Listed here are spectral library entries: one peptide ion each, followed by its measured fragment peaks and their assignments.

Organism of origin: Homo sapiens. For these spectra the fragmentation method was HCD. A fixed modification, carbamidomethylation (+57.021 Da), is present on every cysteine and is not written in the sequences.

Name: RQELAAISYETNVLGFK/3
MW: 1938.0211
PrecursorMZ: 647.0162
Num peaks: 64
120.082 4 imm(F)
129.103 4 y1-18
130.087 4 y1-17
136.076 43 imm(Y)
147.114 8 y1
157.134 4 internal LA-28
169.098 3
175.120 3
183.114 2 internal IS-18
185.129 2 internal LA
201.125 3 internal IS
223.109 22 internal SY-28
251.103 9 internal SY
254.151 3
265.119 3 internal YE-28
293.114 6 internal YE
294.183 5 y2
299.671 6 b5^2
335.189 9 b6^2
351.204 22 y3
380.148 5 internal SYE
391.731 4 b7^2
414.211 3 b3
426.244 11 b8-18^2
435.247 11 b8^2
436.232 10
464.289 16 y4
507.774 3 b9-18^2
526.777 4 y9-18^2
527.294 7 b4
535.783 2 y9^2
549.318 22
556.739 4
563.358 5 y5
565.743 2
570.335 2 a5
598.334 27 b5
632.334 2
641.374 9 a6
669.370 100 b6
677.401 11 y6
738.379 7 b13^2
754.460 11 a7
768.434 2
778.449 43 y7
782.454 43 b7
811.453 9
814.339 4
851.476 25 b8-18
869.487 22 b8
889.486 8 y8-18
890.474 4
898.484 12
907.493 40 y8
915.396 2
1032.555 6 b9
1043.447 2
1052.540 2 y9-18
1070.557 22 y9
1112.470 7
1130.482 3
1139.577 6 y10-18
1157.589 31 y10
1161.600 3 b10
Estimated confidence: 99%

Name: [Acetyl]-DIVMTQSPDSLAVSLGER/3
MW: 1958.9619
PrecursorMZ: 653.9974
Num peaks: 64
101.071 9 imm(Q)
120.081 16
143.118 11 internal AV-28
157.134 7 internal LA-28
158.093 5 y1-17
167.117 4
169.134 7
171.113 6 internal AV
173.129 18 internal SL-28
175.119 26 y1
185.091 4 internal SP
185.128 16 internal LA
187.144 8
195.113 7
197.129 10
199.145 4
199.181 6
201.123 12 internal SL
213.087 20 internal PD
215.138 6
227.139 48
227.174 4
230.114 8 internal TQ
242.150 9
247.109 5
249.091 7
255.134 50
263.140 22
282.109 29 internal SPD-18
282.180 8
294.182 12
300.119 27 internal SPD
317.146 7 internal TQS
326.207 16
344.157 8 y3-17
354.203 38
355.161 5
361.184 41 y3
367.199 6
377.149 7
464.181 9
474.268 27 y4
484.238 3 internal PDSLA
501.238 50 b4
540.740 3
549.739 8
558.747 8
561.299 100 y5
563.300 6 y11-18^2
572.301 6 y11^2
584.274 8 b5-18
602.284 10 b5
660.368 96 y6
712.334 6 b6-18
730.343 9 b6
731.406 92 y7
799.361 13 b7-18
817.377 41 b7
841.471 4
844.483 10 y8
868.468 6
931.523 12 y9
1046.530 7
1143.602 11 y11
Estimated confidence: 99%

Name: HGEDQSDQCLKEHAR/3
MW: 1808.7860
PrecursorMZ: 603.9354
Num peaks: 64
127.039 8
127.086 24
129.103 59
133.043 19 imm(C(cam))
136.075 22
159.076 8
167.092 10 a2
171.076 8
175.119 51 y1
195.088 37 b2
210.025 56
212.021 8
244.092 7 internal DQ
246.155 23 y2
268.130 7
320.680 11 y5^2
377.221 8 y6^2
383.215 44 y3
432.236 8
439.155 24 b4
457.237 17 y7^2
481.744 23
483.686 7
494.248 9 y4-18
512.259 95 y4
512.753 47 y8-17^2
521.266 26 y8^2
531.938 11
547.265 7
567.217 11 b5
571.281 8
589.001 7
589.272 8
592.266 10
597.933 23 p-18^3
598.263 49 p-17^3
622.294 24 y10^2
640.355 69 y5
641.340 24
642.330 17
647.858 14
648.351 11
654.246 7 b6
677.816 22 y11-17^2
686.319 19 y11^2
741.868 21
743.837 26 y12^2
753.437 35 y6
769.269 54 b7
797.401 17
799.352 8 y13-18^2
808.356 30 y13^2
827.863 7 y14-18^2
828.352 22 y14-17^2
836.870 100 y14^2
866.449 7
872.428 7
897.326 29 b8
913.463 38 y7
966.353 8
1041.524 19 y8
1057.359 19 b9
1156.568 7 y9
1170.457 9 b10
Estimated confidence: 99%

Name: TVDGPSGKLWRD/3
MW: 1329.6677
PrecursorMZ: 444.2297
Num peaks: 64
110.071 76
116.070 13
120.080 8
122.027 5
127.086 6 internal GP-28
128.070 3
128.107 7
129.102 26
130.049 4
130.086 7
132.101 6
136.075 6
145.060 3 internal SG
147.112 5
148.075 3
149.044 4
152.070 6
155.081 4 internal GP
155.117 4
156.076 76
157.096 3
167.055 6
173.128 100 a2
179.048 3
185.097 6
186.105 3
186.123 4 internal GK
201.122 13 b2
207.087 3
209.090 2
224.102 3 internal GPS-18
229.088 3
242.112 2 internal GPS
253.132 4
255.146 3
260.196 2
268.071 3
290.144 4 y2
299.139 2
341.015 5
359.026 34
405.188 3
416.196 4
429.089 3
431.230 3 y7^2
462.181 5
476.223 8 y3
479.757 16 y8^2
499.260 5 y9-18^2
508.267 37 y9^2
513.262 2
532.721 3
556.774 6 y10-18^2
565.780 33 y10^2
567.226 3
582.242 5
589.308 14 y4
615.214 4
615.310 3 y11^2
714.255 4
717.393 4
774.422 14 y6
861.452 13 y7
958.517 3
Estimated confidence: 99%